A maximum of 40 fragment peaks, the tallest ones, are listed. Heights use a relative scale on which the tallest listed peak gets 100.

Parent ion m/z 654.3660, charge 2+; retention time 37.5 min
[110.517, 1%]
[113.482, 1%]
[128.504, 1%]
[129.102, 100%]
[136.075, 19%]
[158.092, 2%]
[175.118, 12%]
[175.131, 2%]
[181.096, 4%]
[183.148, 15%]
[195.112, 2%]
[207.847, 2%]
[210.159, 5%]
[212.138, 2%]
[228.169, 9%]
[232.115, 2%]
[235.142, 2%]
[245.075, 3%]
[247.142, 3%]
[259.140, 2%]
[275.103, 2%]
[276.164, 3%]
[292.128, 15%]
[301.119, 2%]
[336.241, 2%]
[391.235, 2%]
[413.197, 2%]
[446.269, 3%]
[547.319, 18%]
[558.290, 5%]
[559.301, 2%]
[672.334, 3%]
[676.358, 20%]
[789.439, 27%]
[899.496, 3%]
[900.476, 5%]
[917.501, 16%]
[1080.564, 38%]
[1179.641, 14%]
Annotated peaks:
175.12 → y1 +R
276.16 → y2 +T
446.27 → y4 +GL
547.32 → y5 +T
676.36 → y6 +E
789.44 → y7 +L
917.50 → y8 +Q
1080.56 → y9 +Y
1179.64 → y10 +V
228.17 → b2 +KV
391.24 → b3 +Y
158.09 → y1-NH3
259.14 → y2-NH3
899.50 → y8-H2O
900.48 → y8-NH3
210.16 → b2-H2O
292.13 → int YQ
136.08 → Y immonium
Suggested sequence: KVYQLETGLTR (confidence 0.99)
PTMs: none
Chemical formula: C58H98N16O18
Mass error: -5.4 ppm
Cleavages seen: 9 of 10
Organism: Homo sapiens
Precursor neutral mass: 1306.717 Da

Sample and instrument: Organism of origin: Homo sapiens. Fragmentation was carried out by HCD.